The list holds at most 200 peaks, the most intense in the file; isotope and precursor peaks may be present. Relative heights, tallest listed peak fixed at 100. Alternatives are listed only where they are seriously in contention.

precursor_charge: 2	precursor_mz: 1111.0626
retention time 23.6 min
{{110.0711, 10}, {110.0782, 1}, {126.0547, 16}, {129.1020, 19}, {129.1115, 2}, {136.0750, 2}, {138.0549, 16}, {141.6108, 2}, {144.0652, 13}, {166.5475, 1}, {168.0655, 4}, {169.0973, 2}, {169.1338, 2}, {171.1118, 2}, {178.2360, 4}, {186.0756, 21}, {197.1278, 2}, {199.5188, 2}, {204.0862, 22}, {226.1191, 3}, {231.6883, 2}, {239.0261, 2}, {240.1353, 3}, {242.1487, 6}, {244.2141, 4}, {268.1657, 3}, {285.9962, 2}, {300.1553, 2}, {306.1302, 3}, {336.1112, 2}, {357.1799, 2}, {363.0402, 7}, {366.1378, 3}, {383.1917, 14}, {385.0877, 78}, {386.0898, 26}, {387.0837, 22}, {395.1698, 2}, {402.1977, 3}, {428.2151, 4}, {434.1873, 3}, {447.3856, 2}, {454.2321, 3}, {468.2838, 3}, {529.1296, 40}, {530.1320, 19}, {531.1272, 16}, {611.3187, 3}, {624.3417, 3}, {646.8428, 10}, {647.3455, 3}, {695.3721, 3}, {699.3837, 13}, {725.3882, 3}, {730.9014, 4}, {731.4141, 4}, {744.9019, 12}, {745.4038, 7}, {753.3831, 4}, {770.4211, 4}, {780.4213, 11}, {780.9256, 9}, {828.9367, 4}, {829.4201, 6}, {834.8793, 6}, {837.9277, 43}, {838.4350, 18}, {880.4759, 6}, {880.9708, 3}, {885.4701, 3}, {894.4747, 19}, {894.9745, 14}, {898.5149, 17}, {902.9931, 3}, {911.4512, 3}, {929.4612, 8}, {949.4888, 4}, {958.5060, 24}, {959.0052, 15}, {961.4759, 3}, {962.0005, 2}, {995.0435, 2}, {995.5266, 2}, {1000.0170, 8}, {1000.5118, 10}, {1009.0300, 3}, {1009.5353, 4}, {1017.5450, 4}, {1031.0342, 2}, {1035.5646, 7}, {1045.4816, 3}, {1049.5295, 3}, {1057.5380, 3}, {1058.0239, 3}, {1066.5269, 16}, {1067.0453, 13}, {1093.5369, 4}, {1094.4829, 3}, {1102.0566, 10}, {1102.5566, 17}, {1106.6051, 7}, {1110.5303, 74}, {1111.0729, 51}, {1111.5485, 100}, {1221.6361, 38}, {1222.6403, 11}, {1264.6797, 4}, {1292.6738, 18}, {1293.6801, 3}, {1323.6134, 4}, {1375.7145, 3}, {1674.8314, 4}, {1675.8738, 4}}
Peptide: VAEKRDAKHADAPVADLQTDA (99%)
Elemental formula: C93H153N29O34
Monoisotopic mass: 2220.1135 Da
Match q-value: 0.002
Taxon: Diaphorina citri
Measured neutral mass: 2220.111 Da
Order taken from the database: V1-A2, K4-D6
Matched peaks:
  110.0711 imm H
  169.0973 int. AP
  169.1338 int. PV-CO
  171.1118 b2
  197.1278 int. PV
  242.1487 int. LQ
  268.1657 int. APV
  300.1553 b3
  306.1302 y3
  357.1799 int. DLQ
  383.1917 int. DAPV
  395.1698 int. HADA
  428.2151 int. ADLQ
  434.1873 y4
  611.3187 b11++
  646.8428 b12++
  647.3455 b12++ 13C
  695.3721 b13++
  699.3837 b6
  744.9019 b14++
  745.4038 b14++ 13C
  753.3831 b7-NH3
  770.4211 b7
  780.4213 b15++
  780.9256 b15++ 13C
  828.9367 b16-H2O++
  829.4201 b16-NH3++
  837.9277 b16++
  838.4350 b16++ 13C
  885.4701 b17-H2O++
  894.4747 b17++
  894.9745 b17++ 13C
  898.5149 b8
  911.4512 y9-H2O
  929.4612 y9
  949.4888 b18-H2O++
  958.5060 b18++
  959.0052 b18++ 13C
  961.4759 y18++
  1000.0170 b19-H2O++
  1000.5118 b19-H2O++ 13C
  1009.0300 b19++
  1009.5353 b19++ 13C
  1017.5450 b9-H2O
  1035.5646 b9
  1057.5380 b20-H2O++
  1058.0239 b20-NH3++
  1066.5269 b20++
  1102.0566 p-H2O++
  1102.5566 p-NH3++
  1106.6051 b10
  1111.0729 p++
  1221.6361 b11
  1222.6403 b11 13C
  1264.6797 a12
  1292.6738 b12
  1293.6801 b12 13C
  1323.6134 y13
  1674.8314 b16

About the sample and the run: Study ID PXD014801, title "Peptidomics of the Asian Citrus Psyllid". Sample species: Diaphorina citri. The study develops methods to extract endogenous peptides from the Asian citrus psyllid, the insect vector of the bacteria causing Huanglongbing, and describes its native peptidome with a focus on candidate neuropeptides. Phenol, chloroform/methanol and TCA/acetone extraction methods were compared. Enzyme: none (no digestion step). The mass spectrometer used for acquisition was Orbitrap Fusion Lumos.